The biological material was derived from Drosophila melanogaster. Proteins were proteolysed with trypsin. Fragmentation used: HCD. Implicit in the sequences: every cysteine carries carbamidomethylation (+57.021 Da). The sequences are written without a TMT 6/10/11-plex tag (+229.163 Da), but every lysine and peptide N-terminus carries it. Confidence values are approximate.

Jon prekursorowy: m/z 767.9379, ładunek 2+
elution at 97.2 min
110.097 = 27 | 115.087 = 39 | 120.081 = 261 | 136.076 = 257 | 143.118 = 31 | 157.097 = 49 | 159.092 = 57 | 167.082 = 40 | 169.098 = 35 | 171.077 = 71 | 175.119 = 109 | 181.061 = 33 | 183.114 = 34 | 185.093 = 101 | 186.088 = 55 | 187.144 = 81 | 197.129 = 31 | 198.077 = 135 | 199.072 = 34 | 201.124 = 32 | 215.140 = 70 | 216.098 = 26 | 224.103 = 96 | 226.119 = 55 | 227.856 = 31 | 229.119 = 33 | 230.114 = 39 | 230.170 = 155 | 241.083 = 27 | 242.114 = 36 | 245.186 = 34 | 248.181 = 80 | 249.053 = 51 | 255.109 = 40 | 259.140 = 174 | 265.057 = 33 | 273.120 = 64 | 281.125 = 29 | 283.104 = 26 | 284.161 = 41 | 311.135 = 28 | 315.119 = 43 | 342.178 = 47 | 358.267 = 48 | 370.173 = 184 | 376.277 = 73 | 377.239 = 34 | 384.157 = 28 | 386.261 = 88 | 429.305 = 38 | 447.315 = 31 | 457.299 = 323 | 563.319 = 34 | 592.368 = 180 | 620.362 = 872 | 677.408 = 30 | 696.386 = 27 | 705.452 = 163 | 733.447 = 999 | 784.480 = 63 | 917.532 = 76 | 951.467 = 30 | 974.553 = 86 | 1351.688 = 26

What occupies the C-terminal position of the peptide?
Leucine or isoleucine, written L/I.

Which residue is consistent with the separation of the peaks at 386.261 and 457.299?
The gap comes to 71.038. The residue that fits is alanine (A), residue mass 71.037.

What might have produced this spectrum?
GVAYLPSGQSTLL [0.99]

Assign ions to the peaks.
245.186 [y2], 386.261 [b2], 457.299 [b3], 620.362 [b4], 733.447 [b5], 917.532 [b7], 974.553 [b8], 358.267 [a2], 429.305 [a3], 592.368 [a4], 705.452 [a5], 157.097 [internal PS-CO], 167.082 [internal PS-H2O], 185.093 [internal PS], 186.088 [internal GQ], 187.144 [internal TL-CO], 197.129 [internal TL-H2O], 215.140 [internal TL], 216.098 [internal QS], 224.103 [internal PSG-H2O], 242.114 [internal PSG], 255.109 [internal SGQ-H2O], 273.120 [internal SGQ], 370.173 [internal PSGQ], 136.076 [Imm-Y], 230.170 [whole tag]

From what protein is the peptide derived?
Prohibitin 1 (Phb1, P24156), residues 256 to 268.

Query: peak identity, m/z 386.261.
At m/z 386.261: b2, corresponding to the first 2 residues (GV), charge 1+.

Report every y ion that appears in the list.
y2.

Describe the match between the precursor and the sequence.
Referenced to the computed m/z of 767.9376, the error is +0.5 ppm.